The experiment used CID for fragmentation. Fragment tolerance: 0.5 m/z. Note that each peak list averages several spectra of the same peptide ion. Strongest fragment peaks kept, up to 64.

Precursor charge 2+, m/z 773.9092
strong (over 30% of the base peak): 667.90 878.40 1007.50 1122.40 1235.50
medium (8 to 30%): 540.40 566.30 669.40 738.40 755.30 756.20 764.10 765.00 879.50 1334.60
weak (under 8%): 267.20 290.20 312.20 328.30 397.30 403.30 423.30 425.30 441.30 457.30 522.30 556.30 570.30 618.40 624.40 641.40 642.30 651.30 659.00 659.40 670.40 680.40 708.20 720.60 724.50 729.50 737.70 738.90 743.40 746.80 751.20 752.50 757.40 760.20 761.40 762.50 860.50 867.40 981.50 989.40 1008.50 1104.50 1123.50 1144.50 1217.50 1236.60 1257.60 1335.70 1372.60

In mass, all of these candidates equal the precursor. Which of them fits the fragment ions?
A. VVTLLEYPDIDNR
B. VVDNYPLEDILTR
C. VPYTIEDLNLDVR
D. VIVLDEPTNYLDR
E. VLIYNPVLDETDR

D - VIVLDEPTNYLDR. Matched fragment ions of the b and y series: 4 for A, 3 for B, 3 for C, 21 for D and 6 for E.

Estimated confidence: 99%
Peak labels: 290.20 y2 | 312.20 b3 | 397.30 a4 | 403.30 y3 | 425.30 b4 | 522.30 b5-H2O | 540.40 b5 | 566.30 y4 | 618.40 y10 2+ | 641.40 a6 | 651.30 b6-H2O | 667.90 y11 2+ | 669.40 b6 | 670.40 b6 iso1 | 680.40 y5 | 724.50 y12 2+ | 738.40 a7 | 867.40 b8 | 878.40 y7 | 879.50 y7 iso1 | 981.50 b9 | 989.40 y8-H2O | 1007.50 y8 | 1008.50 y8 iso1 | 1104.50 y9-H2O | 1122.40 y9 | 1123.50 y9 iso1 | 1144.50 b10 | 1217.50 y10-H2O | 1235.50 y10 | 1236.60 y10 iso1 | 1257.60 b11 | 1334.60 y11 | 1335.70 y11 iso1 | 1372.60 b12